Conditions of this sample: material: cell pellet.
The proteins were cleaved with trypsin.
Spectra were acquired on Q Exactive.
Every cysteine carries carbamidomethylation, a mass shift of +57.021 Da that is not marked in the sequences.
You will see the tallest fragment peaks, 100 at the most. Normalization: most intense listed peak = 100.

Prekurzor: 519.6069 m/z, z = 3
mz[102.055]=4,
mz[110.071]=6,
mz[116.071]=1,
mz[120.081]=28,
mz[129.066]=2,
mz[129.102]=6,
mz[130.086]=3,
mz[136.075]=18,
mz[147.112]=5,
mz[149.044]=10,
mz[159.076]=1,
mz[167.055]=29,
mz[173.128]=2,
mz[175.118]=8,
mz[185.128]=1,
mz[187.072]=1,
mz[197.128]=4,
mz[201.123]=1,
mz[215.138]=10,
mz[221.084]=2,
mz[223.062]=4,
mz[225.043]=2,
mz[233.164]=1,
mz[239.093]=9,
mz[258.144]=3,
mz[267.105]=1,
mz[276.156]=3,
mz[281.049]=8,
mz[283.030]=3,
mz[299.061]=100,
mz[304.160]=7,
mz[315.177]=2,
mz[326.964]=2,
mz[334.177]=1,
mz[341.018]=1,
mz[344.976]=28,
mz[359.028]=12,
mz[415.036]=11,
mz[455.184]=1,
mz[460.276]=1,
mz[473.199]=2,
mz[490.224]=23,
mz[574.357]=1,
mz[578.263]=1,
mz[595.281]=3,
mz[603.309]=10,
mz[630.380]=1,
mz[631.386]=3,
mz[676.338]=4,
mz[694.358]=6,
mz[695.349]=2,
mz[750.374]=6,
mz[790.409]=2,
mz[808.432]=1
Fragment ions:
175.118 y1+
304.160 y2+
490.224 y4+
603.309 y5+
750.374 y6+
595.281 b5+
473.199 y4-NH3+
676.338 b6-H2O+
790.409 b7-NH3+
102.055 immonium E
110.071 immonium H
120.081 immonium F
Peptide candidates:
1. LNEHTVLFLGEER 0.99
Modifications: none; Monoisotopic mass: 1555.7995 Da; Precursor error: -0.4 ppm; Explained intensity: 25%; Cleavages seen: 6 of 12; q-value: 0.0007; Protein: Phosphatidylglycerol lysyltransferase C-terminal domain-containing protein (HMPREF9195_00824, A0AA87NST9); Position in protein: 54-66; Observed mass: 1555.799 Da